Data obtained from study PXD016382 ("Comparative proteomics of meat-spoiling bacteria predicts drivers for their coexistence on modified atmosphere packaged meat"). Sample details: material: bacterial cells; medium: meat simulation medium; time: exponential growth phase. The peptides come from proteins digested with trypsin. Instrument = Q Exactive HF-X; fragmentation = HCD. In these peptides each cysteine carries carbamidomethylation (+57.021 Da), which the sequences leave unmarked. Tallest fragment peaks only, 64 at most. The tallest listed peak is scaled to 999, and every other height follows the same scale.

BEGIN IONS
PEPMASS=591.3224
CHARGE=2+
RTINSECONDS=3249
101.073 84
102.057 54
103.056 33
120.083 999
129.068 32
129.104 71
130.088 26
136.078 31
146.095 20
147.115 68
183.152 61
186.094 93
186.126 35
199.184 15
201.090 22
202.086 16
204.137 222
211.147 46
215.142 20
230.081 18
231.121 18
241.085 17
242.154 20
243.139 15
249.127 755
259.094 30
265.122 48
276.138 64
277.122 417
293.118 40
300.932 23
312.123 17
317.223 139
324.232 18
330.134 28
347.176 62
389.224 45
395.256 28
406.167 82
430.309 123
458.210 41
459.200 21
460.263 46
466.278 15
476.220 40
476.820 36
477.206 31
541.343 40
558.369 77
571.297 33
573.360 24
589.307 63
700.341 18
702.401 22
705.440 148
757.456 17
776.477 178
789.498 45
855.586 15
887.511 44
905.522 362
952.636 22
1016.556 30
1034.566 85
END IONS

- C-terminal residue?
  That is lysine (K).

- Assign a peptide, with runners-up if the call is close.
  {"FEEAFQLLGK": "near certain"}

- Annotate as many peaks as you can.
  imm F: 120.083
a2: 249.127
b2: 277.122
y8: 905.522
y2: 204.137
y7: 776.477
y6: 705.440
y3: 317.223
y4: 430.309
y9: 1034.566
imm Q: 101.073
b3: 406.167
y5: 558.369
y1-H2O: 129.104
y1: 147.115
internal-FQ: 276.138
internal-AFQ: 347.176
imm E: 102.057
internal-AFQL: 460.263
internal-FQL: 389.224
y8-H2O: 887.511
y5-NH3: 541.343
internal-EAFQ: 476.220
y2-H2O: 186.126
b4: 477.206
y9-H2O: 1016.556
internal-EE: 259.094
internal-EEA: 330.134
y1-NH3: 130.088
internal-EA: 201.090
internal-QL: 242.154
internal-EE-H2O: 241.085
internal-EEA-H2O: 312.123